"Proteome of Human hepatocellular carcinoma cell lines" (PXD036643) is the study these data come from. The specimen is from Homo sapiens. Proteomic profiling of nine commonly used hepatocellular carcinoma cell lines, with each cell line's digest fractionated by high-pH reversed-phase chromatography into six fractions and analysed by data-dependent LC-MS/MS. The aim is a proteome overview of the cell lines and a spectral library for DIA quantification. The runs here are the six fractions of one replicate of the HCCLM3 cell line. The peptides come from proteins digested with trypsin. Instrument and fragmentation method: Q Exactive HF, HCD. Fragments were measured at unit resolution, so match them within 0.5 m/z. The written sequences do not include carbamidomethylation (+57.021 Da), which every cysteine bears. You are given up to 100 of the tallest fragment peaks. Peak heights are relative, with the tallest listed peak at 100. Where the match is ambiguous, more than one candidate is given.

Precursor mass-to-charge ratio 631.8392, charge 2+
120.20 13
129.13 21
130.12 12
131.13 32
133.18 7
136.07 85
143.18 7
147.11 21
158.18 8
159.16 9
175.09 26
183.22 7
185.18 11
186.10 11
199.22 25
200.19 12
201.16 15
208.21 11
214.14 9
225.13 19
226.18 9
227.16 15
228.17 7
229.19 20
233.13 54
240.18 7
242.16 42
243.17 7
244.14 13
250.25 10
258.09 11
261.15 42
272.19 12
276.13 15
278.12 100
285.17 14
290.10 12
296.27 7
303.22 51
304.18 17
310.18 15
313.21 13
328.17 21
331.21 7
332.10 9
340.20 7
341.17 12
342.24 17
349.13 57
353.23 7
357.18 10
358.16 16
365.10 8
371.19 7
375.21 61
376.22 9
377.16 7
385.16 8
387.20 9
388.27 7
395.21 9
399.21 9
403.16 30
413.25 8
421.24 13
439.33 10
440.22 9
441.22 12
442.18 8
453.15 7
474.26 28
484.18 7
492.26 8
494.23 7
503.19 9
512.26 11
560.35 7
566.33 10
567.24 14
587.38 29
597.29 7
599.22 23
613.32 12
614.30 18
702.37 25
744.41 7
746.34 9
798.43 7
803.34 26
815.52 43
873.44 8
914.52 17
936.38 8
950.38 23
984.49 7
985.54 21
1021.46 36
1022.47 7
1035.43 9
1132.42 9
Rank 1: YNAVLDLVNNK
Confidence in the match: 0.99
Modifications: none; Bonds covered: 9 of 10; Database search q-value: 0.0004; Organism: Homo sapiens; Neutral mass: 1261.664 Da; Specificity: one end was not made by the enzyme; Order not shown by the fragments: Y1-N2
Annotated peaks:
129.13  y1-H2O
147.11  y1
244.14  y2-NH3
261.15  y2
278.12  b2
331.21  b3-H2O
332.10  b3-NH3
349.13  b3
357.18  y3-H2O
358.16  y3-NH3
375.21  y3
376.22  y3 isotope
474.26  y4
587.38  y5
702.37  y6
798.43  y7-NH3
815.52  y7
914.52  y8
984.49  b9-H2O
985.54  y9